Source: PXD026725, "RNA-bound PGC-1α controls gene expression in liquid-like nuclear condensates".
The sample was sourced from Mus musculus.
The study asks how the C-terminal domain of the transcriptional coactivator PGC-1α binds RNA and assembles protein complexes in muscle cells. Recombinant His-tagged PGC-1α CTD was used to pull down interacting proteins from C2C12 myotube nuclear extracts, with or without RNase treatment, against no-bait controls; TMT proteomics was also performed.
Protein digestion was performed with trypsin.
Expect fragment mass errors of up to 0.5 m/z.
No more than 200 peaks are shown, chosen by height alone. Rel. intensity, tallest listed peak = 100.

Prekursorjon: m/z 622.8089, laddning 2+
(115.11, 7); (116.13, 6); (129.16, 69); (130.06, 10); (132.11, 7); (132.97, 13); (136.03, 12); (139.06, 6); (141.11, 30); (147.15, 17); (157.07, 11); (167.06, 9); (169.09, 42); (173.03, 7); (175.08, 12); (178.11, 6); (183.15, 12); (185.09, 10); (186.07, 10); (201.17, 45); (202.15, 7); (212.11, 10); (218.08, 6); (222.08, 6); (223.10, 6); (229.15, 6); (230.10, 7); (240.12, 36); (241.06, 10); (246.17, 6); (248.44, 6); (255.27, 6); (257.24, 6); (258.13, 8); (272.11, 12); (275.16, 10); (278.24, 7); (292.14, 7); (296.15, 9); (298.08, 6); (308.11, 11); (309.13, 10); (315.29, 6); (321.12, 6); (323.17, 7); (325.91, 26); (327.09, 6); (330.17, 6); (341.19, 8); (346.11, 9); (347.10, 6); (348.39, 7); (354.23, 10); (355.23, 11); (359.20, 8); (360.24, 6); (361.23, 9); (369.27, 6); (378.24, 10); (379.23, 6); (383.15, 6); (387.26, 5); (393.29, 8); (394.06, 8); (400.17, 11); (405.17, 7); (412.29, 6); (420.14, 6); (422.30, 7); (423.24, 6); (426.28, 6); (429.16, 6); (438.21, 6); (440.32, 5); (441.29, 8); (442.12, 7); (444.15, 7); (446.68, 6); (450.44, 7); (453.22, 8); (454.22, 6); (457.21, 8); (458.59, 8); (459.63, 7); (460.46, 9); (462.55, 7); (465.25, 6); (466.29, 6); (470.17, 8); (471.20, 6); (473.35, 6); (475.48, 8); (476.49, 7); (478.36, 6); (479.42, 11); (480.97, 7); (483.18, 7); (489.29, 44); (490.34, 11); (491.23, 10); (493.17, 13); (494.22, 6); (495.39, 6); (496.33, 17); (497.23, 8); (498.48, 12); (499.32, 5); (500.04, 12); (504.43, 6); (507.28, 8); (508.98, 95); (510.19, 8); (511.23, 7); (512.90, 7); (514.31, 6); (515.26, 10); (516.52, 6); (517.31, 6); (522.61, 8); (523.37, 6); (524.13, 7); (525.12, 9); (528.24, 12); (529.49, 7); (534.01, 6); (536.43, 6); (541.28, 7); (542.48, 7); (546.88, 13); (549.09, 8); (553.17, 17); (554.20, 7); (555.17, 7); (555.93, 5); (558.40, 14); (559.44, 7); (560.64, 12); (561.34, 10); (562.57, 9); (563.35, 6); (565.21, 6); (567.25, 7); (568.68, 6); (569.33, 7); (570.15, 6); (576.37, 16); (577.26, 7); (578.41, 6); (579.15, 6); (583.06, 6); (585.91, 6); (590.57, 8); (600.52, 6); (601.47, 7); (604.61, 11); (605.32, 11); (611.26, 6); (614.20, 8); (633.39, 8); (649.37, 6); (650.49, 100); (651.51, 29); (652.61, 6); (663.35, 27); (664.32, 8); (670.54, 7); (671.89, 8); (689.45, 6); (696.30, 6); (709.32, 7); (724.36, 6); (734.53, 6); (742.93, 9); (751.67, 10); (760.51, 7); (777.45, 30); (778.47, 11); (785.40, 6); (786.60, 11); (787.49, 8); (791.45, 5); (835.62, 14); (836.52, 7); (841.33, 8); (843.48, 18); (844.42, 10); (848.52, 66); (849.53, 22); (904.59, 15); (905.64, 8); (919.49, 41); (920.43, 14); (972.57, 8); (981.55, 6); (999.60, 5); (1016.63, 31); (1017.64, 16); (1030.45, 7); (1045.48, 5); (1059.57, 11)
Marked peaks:
mz,ion
147.15,y(1)
489.29,y(5)
576.37,y(6)
663.35,y(7)
777.45,y(8)
848.52,y(9)
919.49,y(10)
460.46,y(10)(2+)
1016.63,y(11)
508.98,y(11)(2+)
229.15,b(2)
129.16,y(1)-H2O
308.11,b(3)-H2O
201.17,a(2)
369.27,a(4)
440.32,a(5)
558.40,y(12)(2+) or y(6)-H2O
490.34,y(5)+i
577.26,y(6)+i
664.32,y(7)+i
778.47,y(8)+i
849.53,y(9)+i
920.43,y(10)+i
1017.64,y(11)+i
Candidates, best first:
#1 EVPAANSSPSSAK (near certain)
Modified residues: none | Elemental formula: C51H85N15O21 | Theoretical neutral mass: 1243.6044 Da | Bond coverage: 8 of 12 | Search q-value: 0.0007 | Protein: Microtubule-associated serine/threonine-protein kinase 4 (Mast4, Q811L6) | Location: 2471-2483 | Species: Mus musculus | Observed mass: 1243.603 Da